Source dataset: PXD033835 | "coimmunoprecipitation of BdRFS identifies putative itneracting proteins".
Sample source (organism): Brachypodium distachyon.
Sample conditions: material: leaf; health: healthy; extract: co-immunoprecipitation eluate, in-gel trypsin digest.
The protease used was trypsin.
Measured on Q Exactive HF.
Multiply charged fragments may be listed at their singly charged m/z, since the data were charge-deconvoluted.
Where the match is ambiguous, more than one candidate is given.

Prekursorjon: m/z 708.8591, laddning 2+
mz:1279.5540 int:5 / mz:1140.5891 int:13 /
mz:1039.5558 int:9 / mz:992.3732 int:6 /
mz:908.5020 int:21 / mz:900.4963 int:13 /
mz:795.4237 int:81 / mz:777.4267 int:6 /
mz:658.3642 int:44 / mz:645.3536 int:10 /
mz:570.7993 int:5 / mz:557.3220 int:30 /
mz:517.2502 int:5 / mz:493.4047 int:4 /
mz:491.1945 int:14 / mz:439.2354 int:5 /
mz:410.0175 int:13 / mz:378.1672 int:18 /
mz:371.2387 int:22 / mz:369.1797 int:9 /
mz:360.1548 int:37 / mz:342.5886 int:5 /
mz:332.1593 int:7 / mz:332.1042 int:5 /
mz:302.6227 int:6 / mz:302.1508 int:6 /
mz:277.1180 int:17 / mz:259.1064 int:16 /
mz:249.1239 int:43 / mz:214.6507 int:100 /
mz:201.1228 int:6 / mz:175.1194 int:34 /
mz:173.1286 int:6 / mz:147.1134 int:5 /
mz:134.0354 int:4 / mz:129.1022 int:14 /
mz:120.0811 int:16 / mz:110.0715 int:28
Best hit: EFTMLHTWPVR
Estimated probability: 99%
Precursor mass error: +1.2 ppm; Intensity explained: 66%; Backbone bonds with an ion: 8 of 10; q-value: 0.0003; Protein match: V-type proton ATPase catalytic subunit A (LOC100842214, I1GVU2); Residues: 202-212; Order taken from the database: E1-F2, P9-V10
Explained peaks: {"y6": 795.42, "y5": 658.36, "a2": 249.12, "b3-H2O": 360.15, "y1": 175.12, "y4": 557.32, "Imm-H": 110.07, "y3": 371.24, "y7": 908.50, "b3": 378.17, "b2": 277.12, "b2-H2O": 259.11, "Imm-F": 120.08, "b4-H2O": 491.19, "y9": 1140.59, "y8": 1039.56, "y6-H2O": 777.43, "y9++": 570.80}